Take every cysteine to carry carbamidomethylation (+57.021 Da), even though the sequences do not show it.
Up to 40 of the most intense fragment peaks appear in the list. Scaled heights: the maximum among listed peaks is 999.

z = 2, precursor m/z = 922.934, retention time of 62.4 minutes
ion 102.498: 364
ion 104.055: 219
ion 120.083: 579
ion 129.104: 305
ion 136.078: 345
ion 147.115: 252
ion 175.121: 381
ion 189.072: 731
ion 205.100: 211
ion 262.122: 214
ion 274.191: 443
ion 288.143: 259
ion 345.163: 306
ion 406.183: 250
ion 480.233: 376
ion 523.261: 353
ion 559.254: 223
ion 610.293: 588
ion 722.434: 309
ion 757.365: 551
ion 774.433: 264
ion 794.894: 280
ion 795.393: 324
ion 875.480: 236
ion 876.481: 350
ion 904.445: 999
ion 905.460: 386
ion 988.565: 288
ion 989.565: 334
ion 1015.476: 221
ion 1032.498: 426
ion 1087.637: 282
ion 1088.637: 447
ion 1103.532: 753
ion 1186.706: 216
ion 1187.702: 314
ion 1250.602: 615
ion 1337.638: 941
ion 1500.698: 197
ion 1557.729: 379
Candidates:
1. MGVGYSFAQFFSGSMTK: very strong, 99%
Modified residues: none
Molecular formula: C84H121N19O24S2
Calculated monoisotopic mass: 1843.8273 Da
Matched intensity: 52%
Bonds covered: 11 of 16
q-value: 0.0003
Protein match: LLM class flavin-dependent oxidoreductase (RAK27_13530, A0AAW9JVS1)
Residues: 182-198
Taxon: Carnobacterium maltaromaticum
Neutral mass: 1843.853 Da
Matched peaks:
ion 102.498: 364 (unknown)
ion 104.055: 219 (imm. M)
ion 120.083: 579 (imm. F)
ion 129.104: 305 (y1-H2O+)
ion 136.078: 345 (imm. Y)
ion 147.115: 252 (y1+)
ion 175.121: 381 (unknown)
ion 189.072: 731 (b2+)
ion 205.100: 211 (unknown)
ion 262.122: 214 (unknown)
ion 274.191: 443 (unknown)
ion 288.143: 259 (b3+)
ion 345.163: 306 (b4+)
ion 406.183: 250 (unknown)
ion 480.233: 376 (unknown)
ion 523.261: 353 (y5+)
ion 559.254: 223 (unknown)
ion 610.293: 588 (y6+)
ion 722.434: 309 (unknown)
ion 757.365: 551 (y7+)
ion 774.433: 264 (unknown)
ion 794.894: 280 (unknown)
ion 795.393: 324 (unknown)
ion 875.480: 236 (unknown)
ion 876.481: 350 (unknown)
ion 904.445: 999 (unknown)
ion 905.460: 386 (unknown)
ion 988.565: 288 (unknown)
ion 989.565: 334 (unknown)
ion 1015.476: 221 (y9-NH3+)
ion 1032.498: 426 (y9+)
ion 1087.637: 282 (unknown)
ion 1088.637: 447 (unknown)
ion 1103.532: 753 (y10+)
ion 1186.706: 216 (unknown)
ion 1187.702: 314 (unknown)
ion 1250.602: 615 (y11+)
ion 1337.638: 941 (y12+)
ion 1500.698: 197 (y13+)
ion 1557.729: 379 (y14+)

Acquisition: Recorded for this sample: material: bacterial cells; medium: meat simulation medium; time: exponential growth phase. The digesting enzyme was trypsin. Spectra from Q Exactive HF-X, fragmentation method HCD.